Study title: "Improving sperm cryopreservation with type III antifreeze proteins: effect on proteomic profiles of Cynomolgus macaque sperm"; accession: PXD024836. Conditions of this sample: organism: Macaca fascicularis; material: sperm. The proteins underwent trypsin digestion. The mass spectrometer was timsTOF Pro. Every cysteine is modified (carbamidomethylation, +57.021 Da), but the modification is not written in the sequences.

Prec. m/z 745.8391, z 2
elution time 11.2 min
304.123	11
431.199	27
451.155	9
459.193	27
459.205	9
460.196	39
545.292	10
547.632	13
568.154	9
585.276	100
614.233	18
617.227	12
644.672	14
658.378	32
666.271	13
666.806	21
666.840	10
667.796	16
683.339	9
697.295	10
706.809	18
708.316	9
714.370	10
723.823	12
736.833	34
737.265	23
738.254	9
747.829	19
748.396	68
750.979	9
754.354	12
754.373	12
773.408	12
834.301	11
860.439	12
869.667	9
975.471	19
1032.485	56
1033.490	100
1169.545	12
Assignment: GTYHGDSDLQLER [0.99]
Mass error: -10.8 ppm
Matched intensity: 41%
Cleavages seen: 7 of 12
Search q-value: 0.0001
Neutral mass: 1489.664 Da
Peptide ends: one end was not made by the enzyme
Annotation:
b3-H2O: 304.123
a4: 431.199
b4: 459.193
y10^2: 585.276
y5: 658.378
y11^2: 666.806
prec-H2O^2: 736.833
y6: 773.408
y7: 860.439
y8: 975.471
y9: 1032.485
y10: 1169.545